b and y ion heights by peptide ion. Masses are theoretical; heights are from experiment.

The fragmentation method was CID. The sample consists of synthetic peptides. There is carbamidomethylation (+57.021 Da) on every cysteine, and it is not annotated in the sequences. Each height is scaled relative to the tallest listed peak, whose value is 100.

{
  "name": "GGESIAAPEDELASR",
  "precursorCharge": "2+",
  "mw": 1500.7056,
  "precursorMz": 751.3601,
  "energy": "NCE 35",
  "mass_to_charge": [333.188,444.209,446.272,515.246,575.315,586.283,629.817,916.437,987.474,1058.511,1169.532,1171.595,1240.569],
  "I": [1,5,1,7,1,25,1,100,43,48,1,2,1],
  "label": ["y3","b5","y4","b6","y5","b7","y12^2+","y8","y9","y10","b12","y11","b13"]
}

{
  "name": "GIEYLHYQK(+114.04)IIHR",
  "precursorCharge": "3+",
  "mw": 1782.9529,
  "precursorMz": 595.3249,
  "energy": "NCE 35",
  "mass_to_charge": [171.113,175.119,300.155,312.178,357.184,390.746,425.262,454.775,463.219,502.745,536.307,538.346,576.303,604.836,623.814,661.378,680.356,713.362,736.898,742.910,780.484,805.428,807.431,863.973,876.425,908.542,1004.484,1071.606],
  "I": [2,2,3,6,3,3,12,2,2,7,10,15,18,15,5,31,5,5,3,43,4,15,100,1,3,2,13,2],
  "label": ["b2","y1","b3","y2","b6^2+","y5^2+","y3","y6^2+","b4","b8^2+","y7^2+","y4","b5","y8^2+","b9^2+","y9^2+","b10^2+","b6","b11^2+","y10^2+","y5","b12^2+","y11^2+","y12^2+","b7","y6","b8","y7"]
}

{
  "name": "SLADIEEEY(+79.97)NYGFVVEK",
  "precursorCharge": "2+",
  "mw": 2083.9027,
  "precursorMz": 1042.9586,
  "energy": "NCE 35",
  "mass_to_charge": [375.224,387.187,474.292,478.248,500.271,599.763,621.361,629.314,664.284,678.382,728.805,758.357,793.327,841.445,849.869,887.399,907.382,942.901,955.488,999.443,1130.429,1198.518,1244.472,1327.561,1407.535,1456.603,1464.557,1585.646,1611.625,1698.730,1710.693,1809.762,1813.757,1938.804],
  "I": [49,13,54,1,20,3,28,22,6,100,5,23,7,51,17,18,29,32,54,19,27,90,23,62,54,35,22,46,32,9,48,34,4,11],
  "label": ["y3","b4","y4","y8^2+","b5","y9^2+","y5","b6","y10^2+","y6","y11^2+","b7","y12^2+","y7","y13^2+","b8","y14^2+","y15^2+","y8","y16^2+","b9","y9","b10","y10","b11","y11","b12","y12","b13","y13","b14","b15","y14","b16"]
}

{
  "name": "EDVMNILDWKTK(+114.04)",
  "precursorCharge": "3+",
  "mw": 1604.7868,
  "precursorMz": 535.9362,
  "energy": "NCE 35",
  "mass_to_charge": [245.077,245.653,338.692,396.206,452.748,490.298,509.290,566.311,589.229,622.803,631.832,673.326,676.378,681.366,702.313,738.879,791.405,904.489,930.424],
  "I": [1,4,8,39,50,7,69,100,2,6,84,2,5,16,6,2,12,6,1],
  "label": ["b2","y3^2+","y4^2+","y5^2+","y6^2+","y3","y7^2+","y8^2+","b5","b10^2+","y9^2+","b11^2+","y4","y10^2+","b6","y11^2+","y5","y6","b8"]
}

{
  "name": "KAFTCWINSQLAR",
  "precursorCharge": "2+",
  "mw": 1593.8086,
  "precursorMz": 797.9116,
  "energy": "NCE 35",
  "mass_to_charge": [246.156,347.208,359.240,448.255,487.299,574.331,608.286,618.795,624.811,675.337,688.374,698.346,710.856,733.864,801.458,907.449,987.537,1021.492,1108.524,1147.568,1236.583,1248.615,1349.667,1395.684,1420.704,1466.721],
  "I": [5,10,10,10,12,42,13,1,3,1,100,6,1,6,13,29,92,11,5,68,6,60,7,35,10,31],
  "label": ["y2","b3","y3","b4","y4","y5","b5","b10^2+","y10^2+","b11^2+","y6","y11^2+","b12^2+","y12^2+","y7","b7","y8","b8","b9","y9","b10","y10","b11","y11","b12","y12"]
}

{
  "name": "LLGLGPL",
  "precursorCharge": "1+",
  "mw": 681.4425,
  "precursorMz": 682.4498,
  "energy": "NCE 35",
  "mass_to_charge": [227.175,229.155,284.197,286.176,397.281,399.260,454.302,456.282,551.355,569.366],
  "I": [7,30,33,48,31,24,96,100,21,17],
  "label": ["b2","y2","b3","y3","b4","y4","b5","y5","b6","y6"]
}

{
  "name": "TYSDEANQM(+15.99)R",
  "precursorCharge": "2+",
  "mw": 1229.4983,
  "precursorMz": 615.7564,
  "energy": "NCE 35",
  "mass_to_charge": [265.118,318.150,322.154,352.150,382.671,440.185,450.213,467.177,483.701,564.256,565.233,596.220,635.293,667.257,764.336,781.300,879.362,909.358,966.395,1056.394],
  "I": [22,2,12,7,4,4,11,13,48,49,20,14,27,9,27,7,27,10,100,11],
  "label": ["b2","y5^2+","y2","b3","y6^2+","y7^2+","y3","b4","y8^2+","y4","y9^2+","b5","y5","b6","y6","b7","y7","b8","y8","b9"]
}

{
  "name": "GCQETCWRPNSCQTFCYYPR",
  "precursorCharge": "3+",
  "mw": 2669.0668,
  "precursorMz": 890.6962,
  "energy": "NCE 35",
  "mass_to_charge": [272.172,299.653,346.118,435.235,453.202,475.161,503.726,539.713,567.755,576.208,588.240,598.298,645.261,647.771,688.777,691.287,736.239,748.308,758.329,768.792,796.835,832.822,874.885,883.346,905.397,922.318,956.880,967.925,1006.445,1036.895,1047.940,1078.419,1098.464,1118.427,1134.504,1162.985,1175.472,1199.958,1227.015,1248.485,1289.515,1294.534,1376.547,1381.566,1592.662],
  "I": [6,3,5,10,5,7,3,3,3,7,5,22,5,5,9,8,12,5,30,19,100,15,80,1,27,15,19,57,20,7,24,53,78,22,14,68,2,27,80,1,5,5,1,5,9],
  "label": ["y2","y4^2+","b3","y3","y6^2+","b4","y7^2+","b8^2+","y8^2+","b5","b9^2+","y4","b10^2+","y9^2+","b11^2+","y10^2+","b6","y11^2+","y5","b12^2+","y12^2+","b13^2+","y13^2+","b14^2+","y6","b7","b15^2+","y14^2+","y7","b16^2+","y15^2+","b8","y16^2+","b17^2+","y8","y17^2+","b9","b18^2+","y18^2+","b19^2+","b10","y9","b11","y10","y12"]
}

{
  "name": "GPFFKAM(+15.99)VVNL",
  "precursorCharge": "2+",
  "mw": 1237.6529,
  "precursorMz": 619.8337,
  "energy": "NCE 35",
  "mass_to_charge": [246.145,302.150,345.213,398.197,444.282,447.731,449.218,469.262,497.265,542.797,554.286,577.313,591.317,648.350,662.354,790.449,795.386,894.454,937.518,993.523,1084.586,1107.566],
  "I": [28,5,8,1,5,5,7,1,16,5,84,13,14,5,7,11,16,29,12,100,4,2],
  "label": ["y2","b3","y3","b7^2+","y4","b8^2+","b4","y8^2+","b9^2+","y9^2+","b10^2+","b5","y5","b6","y6","y7","b7","b8","y8","b9","y9","b10"]
}

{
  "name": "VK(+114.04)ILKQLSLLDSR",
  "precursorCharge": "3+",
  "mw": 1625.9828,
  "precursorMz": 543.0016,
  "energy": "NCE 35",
  "mass_to_charge": [171.610,175.119,228.152,262.151,302.177,342.214,345.693,348.742,377.178,402.235,412.771,455.298,466.264,469.313,490.262,512.829,530.311,568.382,569.371,586.854,603.346,625.913,643.396,683.427,690.378,696.477,726.943,764.464,803.462,824.535,931.521,937.619,1024.651],
  "I": [1,2,2,67,5,16,3,1,30,3,12,28,6,60,61,27,4,21,48,7,45,38,47,100,73,17,2,43,13,8,3,6,6],
  "label": ["b2^2+","y1","b3^2+","y2","y5^2+","b2","y6^2+","b5^2+","y3","y7^2+","b6^2+","b3","y8^2+","b7^2+","y4","b8^2+","y9^2+","b4","b9^2+","y10^2+","y5","b10^2+","y11^2+","b11^2+","y6","b5","b12^2+","y12^2+","y7","b6","y8","b7","b8"]
}